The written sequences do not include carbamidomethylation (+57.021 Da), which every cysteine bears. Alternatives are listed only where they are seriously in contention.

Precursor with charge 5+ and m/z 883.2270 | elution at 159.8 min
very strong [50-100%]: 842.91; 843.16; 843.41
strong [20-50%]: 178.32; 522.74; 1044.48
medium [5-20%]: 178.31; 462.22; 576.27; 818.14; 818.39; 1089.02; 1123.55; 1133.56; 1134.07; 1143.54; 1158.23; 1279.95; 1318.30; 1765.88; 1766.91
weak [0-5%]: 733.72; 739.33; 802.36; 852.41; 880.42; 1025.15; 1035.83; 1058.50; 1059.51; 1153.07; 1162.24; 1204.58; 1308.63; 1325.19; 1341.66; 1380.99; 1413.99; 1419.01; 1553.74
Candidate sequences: {"RGACNYLCKPADADDVLAALLSEHADLDTLVPENPMSVDR": "90%"}
Chemical formula: C186H299N53O65S3
Calculated monoisotopic mass: 4411.0883 Da
Precursor mass error: +2.3 ppm
Explained intensity: 29%
Bonds covered: 14 of 39
Order not shown by the fragments: G2-C4, C8-P10, D12-L21, S22-D28, P32-E33, N34-D39
Annotation:
462.22 → c4+
522.74 → y9++
576.27 → c5+
739.33 → c6+
802.36 → z7+
852.41 → c7+
1035.83 → z29+++
1044.48 → y9+
1058.50 → c29+++
1059.51 → z30+++
1123.55 → b31+++
1143.54 → y10+
1153.07 → c21++
1204.58 → c33+++
1279.95 → z35+++
1308.63 → c11+
1341.66 → z12+
1413.99 → z39+++
1419.01 → c39+++

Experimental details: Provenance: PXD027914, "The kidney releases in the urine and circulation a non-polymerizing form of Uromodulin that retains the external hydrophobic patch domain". Experimental condition: organism: Homo sapiens; method: Orbitrap Fusion Lumos, trypsin digest, EThcD. The protein sample was treated with trypsin for digestion. The peptide ions were fragmented by EThcD.